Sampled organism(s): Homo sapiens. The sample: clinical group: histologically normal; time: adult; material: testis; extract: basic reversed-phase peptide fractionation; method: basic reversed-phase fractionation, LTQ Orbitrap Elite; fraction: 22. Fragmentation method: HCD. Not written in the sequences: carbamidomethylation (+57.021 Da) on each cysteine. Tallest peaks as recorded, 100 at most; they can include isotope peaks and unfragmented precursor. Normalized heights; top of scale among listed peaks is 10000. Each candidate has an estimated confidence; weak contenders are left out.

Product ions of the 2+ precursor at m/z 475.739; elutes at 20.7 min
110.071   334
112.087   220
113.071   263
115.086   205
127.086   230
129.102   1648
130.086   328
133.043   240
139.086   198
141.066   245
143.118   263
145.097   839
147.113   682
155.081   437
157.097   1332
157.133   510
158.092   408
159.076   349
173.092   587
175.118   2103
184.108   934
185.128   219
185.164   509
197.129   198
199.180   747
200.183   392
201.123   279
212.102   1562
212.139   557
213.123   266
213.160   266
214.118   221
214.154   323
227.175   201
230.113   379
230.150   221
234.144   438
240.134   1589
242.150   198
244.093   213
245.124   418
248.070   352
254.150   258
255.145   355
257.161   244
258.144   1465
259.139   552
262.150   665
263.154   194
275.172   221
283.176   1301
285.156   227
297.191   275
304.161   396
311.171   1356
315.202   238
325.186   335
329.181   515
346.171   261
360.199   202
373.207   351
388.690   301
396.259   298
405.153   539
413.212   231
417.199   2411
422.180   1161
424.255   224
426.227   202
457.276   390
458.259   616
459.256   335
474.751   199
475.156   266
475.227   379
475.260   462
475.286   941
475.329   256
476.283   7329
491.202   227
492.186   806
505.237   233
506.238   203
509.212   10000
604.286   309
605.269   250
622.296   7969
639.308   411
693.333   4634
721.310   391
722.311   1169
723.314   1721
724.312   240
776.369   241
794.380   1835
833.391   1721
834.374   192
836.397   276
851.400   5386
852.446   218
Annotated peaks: y1 (175.118); y2 (262.150); y3 (422.180); y4 (509.212); y5 (622.296); y6 (693.333); y7 (794.380); y8 (851.400); b2 (157.097); b3 (258.144); b4 (329.181); y1-NH3 (158.092); y2-NH3 (245.124); y3-NH3 (405.153); y4-H2O (491.202); y4-NH3 (492.186); y5-H2O (604.286); y5-NH3 (605.269); y7-H2O(2+) (388.690); y8-H2O (833.391); y8-NH3 (834.374); y8-H2O(2+) (417.199); b2-H2O (139.086); b3-H2O (240.134); b4-H2O (311.171); b5-H2O (424.255); a2 (129.102); a3 (230.150); int(GT-H2O) (141.066); int(TA-CO) (145.097); int(TA-H2O) (155.081); int(AI-CO) (157.133); int(GT) (159.076); int(TA) (173.092); int(AI) (185.128); int(IS) (201.123); int(GTA-H2O) (212.102); int(GTA) (230.113); int(SC) (248.070); int(TAIS) (373.207); imm R-NH3 (112.087); imm C(cam) (133.043); y2+i (263.154)
Best candidate: VGTAISCSR
Estimated probability: 0.99
Mods: only the fixed ones; Formula: C37H67N13O14S; Calculated mass: 949.4651 Da; Explained intensity: 66%; Protein match: Vitamin K epoxide reductase complex subunit 1 (VKORC1, Q9BQB6)